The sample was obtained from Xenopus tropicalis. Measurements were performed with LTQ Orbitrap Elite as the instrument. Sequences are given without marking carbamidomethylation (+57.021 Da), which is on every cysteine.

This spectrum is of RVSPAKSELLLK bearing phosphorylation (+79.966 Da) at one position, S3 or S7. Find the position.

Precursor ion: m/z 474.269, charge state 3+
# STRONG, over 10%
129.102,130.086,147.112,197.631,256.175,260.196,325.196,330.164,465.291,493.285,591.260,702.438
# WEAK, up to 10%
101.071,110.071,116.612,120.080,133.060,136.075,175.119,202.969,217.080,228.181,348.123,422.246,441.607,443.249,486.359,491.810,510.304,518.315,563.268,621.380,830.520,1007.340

The evidence from b5 at 591.260, y6 at 702.438 and y7 at 830.520 fits S3 and not S7. The modified residue is S3: RVS(+79.97)PAKSELLLK.

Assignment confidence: confident, 99%
Peak assignments:
  120.080 b2-NH3(2+)
  129.102 y1-H2O
  130.086 y1-NH3
  147.112 y1
  217.080 SE internal
  228.181 a2
  256.175 b2
  260.196 y2
  325.196 b3-H3PO4
  330.164 SEL internal
  422.246 b4-H3PO4
  441.607 prec-H3PO4(3+)
  443.249 SELL internal
  486.359 y4
  493.285 b5-H3PO4
  563.268 a5
  591.260 b5
  621.380 b6-H3PO4
  702.438 y6
  830.520 y7